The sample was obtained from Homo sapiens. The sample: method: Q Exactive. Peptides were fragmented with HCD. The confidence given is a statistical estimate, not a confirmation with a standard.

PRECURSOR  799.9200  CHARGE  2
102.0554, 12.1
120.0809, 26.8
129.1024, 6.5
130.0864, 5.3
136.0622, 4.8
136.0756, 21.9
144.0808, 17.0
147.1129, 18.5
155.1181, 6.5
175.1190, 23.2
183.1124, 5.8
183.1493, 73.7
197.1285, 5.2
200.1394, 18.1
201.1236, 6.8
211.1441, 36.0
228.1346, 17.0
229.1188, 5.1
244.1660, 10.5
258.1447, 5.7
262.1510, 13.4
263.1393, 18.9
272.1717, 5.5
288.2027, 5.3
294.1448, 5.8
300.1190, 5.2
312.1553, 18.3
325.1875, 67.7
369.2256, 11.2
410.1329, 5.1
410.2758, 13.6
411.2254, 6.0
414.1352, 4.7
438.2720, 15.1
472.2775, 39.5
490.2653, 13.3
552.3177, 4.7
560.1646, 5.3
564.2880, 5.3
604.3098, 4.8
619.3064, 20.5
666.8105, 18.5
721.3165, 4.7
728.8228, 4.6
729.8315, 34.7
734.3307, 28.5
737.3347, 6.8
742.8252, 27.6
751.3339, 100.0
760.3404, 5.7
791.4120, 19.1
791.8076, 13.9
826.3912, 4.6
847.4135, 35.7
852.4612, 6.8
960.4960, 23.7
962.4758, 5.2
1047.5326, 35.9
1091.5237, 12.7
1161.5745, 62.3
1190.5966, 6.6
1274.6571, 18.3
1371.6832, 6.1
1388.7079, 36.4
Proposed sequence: PLNLNSLLDEEVSR [99%]
PTMs: none | Formula: C68H115N19O25 | Calculated monoisotopic mass: 1597.8312 Da | Taxon: Homo sapiens
Ion assignments: y1 175.1190, y2 262.1510, y4 490.2653, y5 619.3064, y6 734.3307, y7 847.4135, y8 960.4960, y9 1047.5326, y10 1161.5745, y11 1274.6571, y12 1388.7079, b2 211.1441, b3 325.1875, b4 438.2720, b5 552.3177, y12-NH3 1371.6832, a2 183.1493, a4 410.2758, precursor-NH3(2+) 791.4120, int. SL-H2O 183.1124, int. LN-CO 200.1394, int. SL 201.1236, int. LN 228.1346, int. LD 229.1188, immonium E 102.0554